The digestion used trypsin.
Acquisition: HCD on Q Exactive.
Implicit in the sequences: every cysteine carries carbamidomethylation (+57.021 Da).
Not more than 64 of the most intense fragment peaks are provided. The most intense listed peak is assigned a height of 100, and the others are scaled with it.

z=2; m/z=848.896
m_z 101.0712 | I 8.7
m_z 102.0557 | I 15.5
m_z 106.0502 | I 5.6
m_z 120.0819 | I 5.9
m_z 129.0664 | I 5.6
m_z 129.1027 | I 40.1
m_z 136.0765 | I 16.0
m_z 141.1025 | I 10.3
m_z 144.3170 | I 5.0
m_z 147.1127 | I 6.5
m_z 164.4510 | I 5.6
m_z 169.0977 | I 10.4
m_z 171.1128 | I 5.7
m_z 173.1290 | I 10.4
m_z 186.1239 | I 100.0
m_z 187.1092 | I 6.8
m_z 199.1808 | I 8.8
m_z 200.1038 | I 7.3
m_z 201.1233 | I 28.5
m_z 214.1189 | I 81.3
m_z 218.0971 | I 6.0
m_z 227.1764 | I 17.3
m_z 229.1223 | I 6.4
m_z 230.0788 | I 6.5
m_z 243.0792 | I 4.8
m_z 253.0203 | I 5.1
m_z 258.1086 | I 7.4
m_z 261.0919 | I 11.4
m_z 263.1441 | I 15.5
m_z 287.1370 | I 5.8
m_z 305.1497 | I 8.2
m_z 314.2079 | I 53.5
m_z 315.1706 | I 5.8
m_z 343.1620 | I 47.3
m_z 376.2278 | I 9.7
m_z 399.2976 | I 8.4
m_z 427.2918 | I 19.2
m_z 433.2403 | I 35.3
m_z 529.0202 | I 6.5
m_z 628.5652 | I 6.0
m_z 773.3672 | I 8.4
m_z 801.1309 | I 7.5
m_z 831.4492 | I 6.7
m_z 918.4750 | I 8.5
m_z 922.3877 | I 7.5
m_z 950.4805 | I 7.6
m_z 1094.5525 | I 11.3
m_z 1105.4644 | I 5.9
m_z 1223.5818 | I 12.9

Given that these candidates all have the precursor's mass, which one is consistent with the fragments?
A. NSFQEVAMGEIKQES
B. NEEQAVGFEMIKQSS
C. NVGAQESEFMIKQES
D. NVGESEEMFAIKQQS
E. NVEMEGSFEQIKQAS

E (NVEMEGSFEQIKQAS). Matched b and y fragment ions: 1 for A, 1 for B, 2 for C, 2 for D and 8 for E.

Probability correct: 0.99
What each peak is: y1 +S (106.0502); y3 +QA (305.1497); y4 +K (433.2403); y8 (950.4805); y10 +GS (1094.5525); y11 +E (1223.5818); b2 +NV (214.1189); b3 +E (343.1620); y3-H2O (287.1370); a2 (186.1239); a3 (315.1706); int QA (200.1038); int EM-H2O (243.0792); int EQ (258.1086); int EM (261.0919); imm(Q) (101.0712); imm(E) (102.0557); imm(F) (120.0819)